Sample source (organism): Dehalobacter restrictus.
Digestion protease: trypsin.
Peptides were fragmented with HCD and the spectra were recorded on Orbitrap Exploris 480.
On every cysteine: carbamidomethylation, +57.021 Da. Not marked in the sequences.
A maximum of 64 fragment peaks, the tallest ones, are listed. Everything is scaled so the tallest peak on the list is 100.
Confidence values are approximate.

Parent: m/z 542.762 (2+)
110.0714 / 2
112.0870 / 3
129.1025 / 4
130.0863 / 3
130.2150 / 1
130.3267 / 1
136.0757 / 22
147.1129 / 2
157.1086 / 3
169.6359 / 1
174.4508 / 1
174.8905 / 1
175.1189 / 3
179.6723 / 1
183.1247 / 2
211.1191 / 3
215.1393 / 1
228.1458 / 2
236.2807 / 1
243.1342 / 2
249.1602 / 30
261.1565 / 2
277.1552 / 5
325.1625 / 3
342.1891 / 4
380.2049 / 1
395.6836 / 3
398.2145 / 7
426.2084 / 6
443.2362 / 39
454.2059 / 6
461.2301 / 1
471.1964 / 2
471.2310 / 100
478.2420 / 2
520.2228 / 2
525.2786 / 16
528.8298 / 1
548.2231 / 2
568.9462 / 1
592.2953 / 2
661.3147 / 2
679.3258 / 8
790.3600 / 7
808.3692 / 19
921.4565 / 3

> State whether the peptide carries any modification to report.
Modifications to report: none.

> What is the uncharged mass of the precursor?
It is 1083.509 Da, since (m/z − 1.00728) × 2 gives that value.

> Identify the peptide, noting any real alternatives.
YIESGHHGGK, 99%

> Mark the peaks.
y1 147.1129; y3 261.1565; y4 398.2145; y6 592.2953; y7 679.3258; y8 808.3692; y9 921.4565; y9++ 461.2301; b2 277.1552; y1-H2O 129.1025; y1-NH3 130.0863; y4-H2O 380.2049; y7-H2O 661.3147; y8-H2O 790.3600; y8-H2O++ 395.6836; a2 249.1602; immonium H 110.0714; immonium Y 136.0757

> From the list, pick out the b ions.
b2.

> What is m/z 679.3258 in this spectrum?
That's y7 at m/z 679.3258, in other words the last 7 residues (SGHHGGK), charge 1+.

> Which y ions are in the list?
y1, y3, y4, y6, y7, y8 and y9.